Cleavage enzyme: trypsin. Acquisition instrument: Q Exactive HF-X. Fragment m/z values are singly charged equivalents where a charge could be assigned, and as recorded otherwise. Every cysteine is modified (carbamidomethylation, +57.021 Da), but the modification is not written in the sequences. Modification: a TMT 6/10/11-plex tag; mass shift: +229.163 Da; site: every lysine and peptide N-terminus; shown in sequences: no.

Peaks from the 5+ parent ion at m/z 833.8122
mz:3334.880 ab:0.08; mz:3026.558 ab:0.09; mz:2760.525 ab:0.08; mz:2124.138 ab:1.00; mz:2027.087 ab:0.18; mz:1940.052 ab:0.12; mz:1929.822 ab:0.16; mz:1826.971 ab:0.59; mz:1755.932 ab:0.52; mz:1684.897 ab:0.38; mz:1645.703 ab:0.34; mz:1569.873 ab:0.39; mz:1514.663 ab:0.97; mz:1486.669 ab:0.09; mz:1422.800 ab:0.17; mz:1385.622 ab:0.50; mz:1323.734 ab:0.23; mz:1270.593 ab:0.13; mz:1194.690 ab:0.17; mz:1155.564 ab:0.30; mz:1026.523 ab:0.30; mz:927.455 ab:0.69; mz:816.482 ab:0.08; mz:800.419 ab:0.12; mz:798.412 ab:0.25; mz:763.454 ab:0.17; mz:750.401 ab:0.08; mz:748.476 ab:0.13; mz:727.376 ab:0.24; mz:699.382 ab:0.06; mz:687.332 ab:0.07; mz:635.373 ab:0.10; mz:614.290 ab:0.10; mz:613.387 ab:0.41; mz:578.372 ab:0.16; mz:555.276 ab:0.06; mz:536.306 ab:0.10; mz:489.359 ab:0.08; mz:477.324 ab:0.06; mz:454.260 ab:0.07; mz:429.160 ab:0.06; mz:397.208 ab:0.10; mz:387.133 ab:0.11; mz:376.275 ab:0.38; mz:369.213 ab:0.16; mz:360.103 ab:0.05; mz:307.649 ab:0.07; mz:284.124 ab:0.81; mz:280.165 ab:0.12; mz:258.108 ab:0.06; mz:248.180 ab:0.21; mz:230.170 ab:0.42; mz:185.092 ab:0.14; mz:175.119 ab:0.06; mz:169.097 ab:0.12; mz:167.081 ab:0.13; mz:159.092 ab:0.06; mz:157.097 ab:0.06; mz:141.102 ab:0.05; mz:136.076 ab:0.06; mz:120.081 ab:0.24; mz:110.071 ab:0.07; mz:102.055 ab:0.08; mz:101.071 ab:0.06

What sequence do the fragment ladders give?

Precursor record: m/z 833.8122 | charge 5+ | neutral mass 4164.025 Da.

y series | from C-terminus | start H2O + H+ (19.018):
y1 376.275: +357.257 = K(+229.16)
y2 536.306: +160.031 = C(+57.02)
y3 635.373: +99.067 = V
y4 750.401: +115.028 = D
y6 1194.690: +444.289 = maybe K(+229.16) + S; order not shown
y7 1323.734: +129.044 = E
y8 1422.800: +99.066 = V
y9 1569.873: +147.073 = F
y10 1684.897: +115.024 = D
y11 1755.932: +71.035 = A
y12 1826.971: +71.039 = A
y13 1940.052: +113.081 = L/I
y14 2027.087: +87.035 = S
y15 2124.138: +97.051 = P
Intact peptide (MH+) less the final y ion: 2040.89 = a gap (residues unknown)

From a start of one proton (1.007), the b ions read from the N-terminal end:
b2 454.260: +453.253 = maybe H + S, after taking off the terminal +229.16; order not shown
b3 614.290: +160.030 = C(+57.02)
b4 727.376: +113.086 = L/I
b5 798.412: +71.036 = A
b6 927.455: +129.043 = E
b7 1026.523: +99.068 = V
b8 1155.564: +129.041 = E
b9 1270.593: +115.029 = a gap consistent with D
b10 1385.622: +115.029 = D
b11 1514.663: +129.041 = E
b12 1645.703: +131.040 = M

Joining the ladders at b 1645.703 and y 2124.138: 396.20 = a gap (residues unknown)

Putting the steps together: <gap 453.253>CLAEVE<gap 115.029>DEM<gap 396.20>PSLAADFVE<gap 444.289>DVCK. This is not a full sequence. L is written for L/I.

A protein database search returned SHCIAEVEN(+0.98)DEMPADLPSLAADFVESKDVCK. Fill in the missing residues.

Gap 453.253 -> (+229.16)-SH (453.254)
Gap 115.029 -> N(+0.98) (115.027)
Gap 396.20 -> PADL (396.201)
Gap 444.289 -> SK(+229.16) (444.290)
Whole peptide: calculated 4164.031 Da, measured 4164.025.

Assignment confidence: very high, 98%
Marked peaks: imm(E) 102.055, imm(H) 110.071, imm(F) 120.081, internal PA-CO 141.102, internal PS-CO 157.097, internal PS-H2O 167.081, internal PA 169.097, internal PS 185.092, tag ion 230.170, internal AAD 258.108, internal PAD 284.124, b3++ 307.649, internal EN(+0.98)D 360.103, internal PSLA 369.213, y1 376.275, internal PADL 397.208, b2 454.260, y2 536.306, internal PSLAAD 555.276, b3 614.290, y3 635.373, a4 699.382, b4 727.376, y4 750.401, b5 798.412, b6 927.455, b7 1026.523, b8 1155.564, y6 1194.690, b9 1270.593, y7 1323.734, b10 1385.622, y8 1422.800, a11 1486.669, b11 1514.663, y9 1569.873, b12 1645.703, y10 1684.897, y11 1755.932, y12 1826.971, y13 1940.052, y14 2027.087, y15 2124.138